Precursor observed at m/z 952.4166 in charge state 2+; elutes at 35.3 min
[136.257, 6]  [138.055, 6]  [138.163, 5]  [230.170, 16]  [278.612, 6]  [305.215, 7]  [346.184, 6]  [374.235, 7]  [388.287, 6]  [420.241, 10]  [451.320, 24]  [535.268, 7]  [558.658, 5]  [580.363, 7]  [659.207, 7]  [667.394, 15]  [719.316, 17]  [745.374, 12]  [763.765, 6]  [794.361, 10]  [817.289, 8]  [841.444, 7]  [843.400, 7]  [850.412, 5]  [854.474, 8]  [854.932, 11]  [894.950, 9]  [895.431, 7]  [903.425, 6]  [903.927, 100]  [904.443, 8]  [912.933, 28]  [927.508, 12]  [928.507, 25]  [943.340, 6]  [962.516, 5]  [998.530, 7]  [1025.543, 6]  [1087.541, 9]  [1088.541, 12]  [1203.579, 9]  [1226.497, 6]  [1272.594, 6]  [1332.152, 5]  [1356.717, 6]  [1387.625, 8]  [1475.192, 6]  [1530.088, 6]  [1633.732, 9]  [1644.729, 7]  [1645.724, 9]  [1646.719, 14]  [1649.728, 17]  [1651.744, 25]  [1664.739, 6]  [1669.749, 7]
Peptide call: (tmtpro)-DDS(ph)DC(cam)PYSEK(tmtpro) [99%]
Calculated mass: 1902.8204 Da; Error: -0.9 ppm; Matched intensity: 21%; Bond coverage: 7 of 9; Protein match: Electrogenic sodium bicarbonate cotransporter 1 (SLC4A4, Q9Y6R1); Residues: 1032-1041; Observed mass: 1902.819 Da; Order taken from the database: S3-D4, P6-Y7
Peaks accounted for: intact tag (305.215), b1 (420.241), y1 (451.320), b2 (535.268), y2 (580.363), y3 (667.394), b4-H3PO4 (719.316), b4 (817.289), precursor-H3PO4^2 (903.425), y5 (927.508), y6 (1087.541), b8-H3PO4 (1226.497)

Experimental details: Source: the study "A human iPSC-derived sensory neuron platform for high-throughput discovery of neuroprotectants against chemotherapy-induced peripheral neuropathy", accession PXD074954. The origin of the sample is Homo sapiens. Experimental condition: run type: fraction series; extract: Fe-NTA phosphopeptide enrichment; fraction: 7. The peptides come from proteins digested with trypsin. Fragmentation: HCD; instrument: Orbitrap Ascend.